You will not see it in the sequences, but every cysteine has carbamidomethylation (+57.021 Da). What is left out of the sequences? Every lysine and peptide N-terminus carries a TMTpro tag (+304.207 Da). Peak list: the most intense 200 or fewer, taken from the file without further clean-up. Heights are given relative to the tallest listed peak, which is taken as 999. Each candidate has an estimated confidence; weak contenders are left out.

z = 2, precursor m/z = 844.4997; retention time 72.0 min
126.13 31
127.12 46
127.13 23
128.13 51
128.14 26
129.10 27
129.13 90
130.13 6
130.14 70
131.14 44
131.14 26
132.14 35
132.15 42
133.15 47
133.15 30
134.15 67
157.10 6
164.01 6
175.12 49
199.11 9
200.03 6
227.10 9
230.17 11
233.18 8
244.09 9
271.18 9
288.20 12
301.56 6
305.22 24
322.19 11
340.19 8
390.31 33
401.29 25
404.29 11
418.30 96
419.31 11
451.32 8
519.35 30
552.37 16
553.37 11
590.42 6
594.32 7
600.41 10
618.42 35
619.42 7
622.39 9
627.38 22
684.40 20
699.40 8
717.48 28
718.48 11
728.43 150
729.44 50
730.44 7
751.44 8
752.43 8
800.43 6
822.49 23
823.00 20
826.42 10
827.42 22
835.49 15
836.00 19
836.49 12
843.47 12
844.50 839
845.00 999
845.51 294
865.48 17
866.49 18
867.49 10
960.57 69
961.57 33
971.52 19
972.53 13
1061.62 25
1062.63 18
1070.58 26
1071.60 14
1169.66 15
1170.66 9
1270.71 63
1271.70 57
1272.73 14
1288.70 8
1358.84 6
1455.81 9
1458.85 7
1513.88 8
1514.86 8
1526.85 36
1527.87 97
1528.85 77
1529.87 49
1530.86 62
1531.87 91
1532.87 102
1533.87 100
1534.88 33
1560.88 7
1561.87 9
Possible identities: {"ITVVQDTPEILR": 0.99}
Theoretical neutral mass: 1686.9841 Da | Mass error: +0.5 ppm | Matched intensity: 79% | Order not fixed by the main ion series: Q5-D6, P8-E9
Labelled peaks:
- tag reporter, 126.13
- tag reporter, 127.12
- tag reporter, 127.13
- tag reporter, 128.13
- tag reporter, 128.14
- tag reporter, 129.13
- tag reporter, 130.13
- tag reporter, 130.14
- tag reporter, 131.14
- tag reporter, 131.14
- tag reporter, 132.14
- tag reporter, 132.15
- tag reporter, 133.15
- tag reporter, 133.15
- tag reporter, 134.15
- y1, 175.12
- int(TP), 199.11
- int(PE), 227.10
- int(QD), 244.09
- y2-NH3, 271.18
- y2, 288.20
- cleaved tag, 305.22
- int(PEI), 340.19
- a1, 390.31
- y3, 401.29
- b1, 418.30
- b1 iso1, 419.31
- b2, 519.35
- a3, 590.42
- b3-H2O, 600.41
- b3, 618.42
- b3 iso1, 619.42
- y5, 627.38
- b4, 717.48
- b4 iso1, 718.48
- y6, 728.43
- y6 iso1, 729.44
- y6 iso2, 730.44
- y7-NH3, 826.42
- prec-H2O^2+, 835.49
- prec-NH3^2+, 836.00
- prec-NH3^2+ iso1, 836.49
- prec^2+, 844.50
- prec^2+ iso1, 845.00
- prec^2+ iso2, 845.51
- b6, 960.57
- b6 iso1, 961.57
- y8, 971.52
- y8 iso1, 972.53
- b7, 1061.62
- b7 iso1, 1062.63
- y9, 1070.58
- y9 iso1, 1071.60
- y10, 1169.66
- y10 iso1, 1170.66
- y11, 1270.71
- y11 iso1, 1271.70
- b11, 1513.88
- b11 iso1, 1514.86

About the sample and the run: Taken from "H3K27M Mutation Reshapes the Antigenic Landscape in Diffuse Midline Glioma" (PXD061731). The sample is from Homo sapiens. The study asks how the H3K27M histone mutation shapes HLA class I peptide presentation in paediatric diffuse midline glioma. Patient-derived H3K27M-mutant cell lines and isogenic lines with the mutant allele knocked out were profiled by immunopeptidomics, basal and after IFN-gamma stimulation. This subset holds the untreated BT245 parental and knockout samples, each as two acetonitrile fraction pools. Cell pellets lysed in CHAPS buffer; HLA-I complexes immunoprecipitated with W6/32 on magnetic protein A beads; acid elution, C18 cleanup, stepwise acetonitrile fractions pooled into three pools; nanoLC C18 90-min gradient, Orbitrap Exploris 480 DDA, HCD. Sample conditions: strain: BT245; material: cells; genotype: H3K27M mutant (parental); health: diffuse midline glioma, H3K27-altered; treatment: untreated; medium: tumour stem medium; extract: HLA class I immunoprecipitation (W6/32). The proteins were cleaved with trypsin. MS instrument: Orbitrap Exploris 480 | fragmentation: HCD.